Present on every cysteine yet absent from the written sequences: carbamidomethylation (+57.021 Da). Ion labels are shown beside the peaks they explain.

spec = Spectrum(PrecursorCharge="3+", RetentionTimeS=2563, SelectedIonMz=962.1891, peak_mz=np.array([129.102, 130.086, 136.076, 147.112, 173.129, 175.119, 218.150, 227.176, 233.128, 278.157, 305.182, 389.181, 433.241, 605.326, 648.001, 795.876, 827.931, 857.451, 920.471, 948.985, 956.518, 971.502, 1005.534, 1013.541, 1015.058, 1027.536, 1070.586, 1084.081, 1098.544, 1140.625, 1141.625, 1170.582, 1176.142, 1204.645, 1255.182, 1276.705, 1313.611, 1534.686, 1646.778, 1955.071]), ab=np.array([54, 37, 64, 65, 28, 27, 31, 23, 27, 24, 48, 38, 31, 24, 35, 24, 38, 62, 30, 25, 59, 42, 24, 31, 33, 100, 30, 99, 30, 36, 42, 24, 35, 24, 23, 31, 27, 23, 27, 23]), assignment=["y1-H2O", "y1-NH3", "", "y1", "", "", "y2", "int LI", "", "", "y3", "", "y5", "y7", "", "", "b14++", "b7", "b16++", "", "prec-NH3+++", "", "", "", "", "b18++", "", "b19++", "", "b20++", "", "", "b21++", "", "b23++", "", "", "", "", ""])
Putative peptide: RPFIVEDERGNVIEANTLIIATGASAK (prob. 90%)
PTMs: none; Precursor mass error: +0.0 ppm; Intensity explained: 53%; Cleavages seen: 12 of 26; Precursor neutral mass: 2883.545 Da; Residues whose order the peaks leave open: R1-D7, E8-E14, A15-N16, T17-L18

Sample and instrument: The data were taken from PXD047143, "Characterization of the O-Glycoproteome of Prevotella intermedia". The sample originates from Prevotella intermedia ATCC 25611 = DSM 20706. Sample details: strain: ATCC 25611. Cleavage enzyme: trypsin. The mass spectrometer was Orbitrap Fusion Lumos.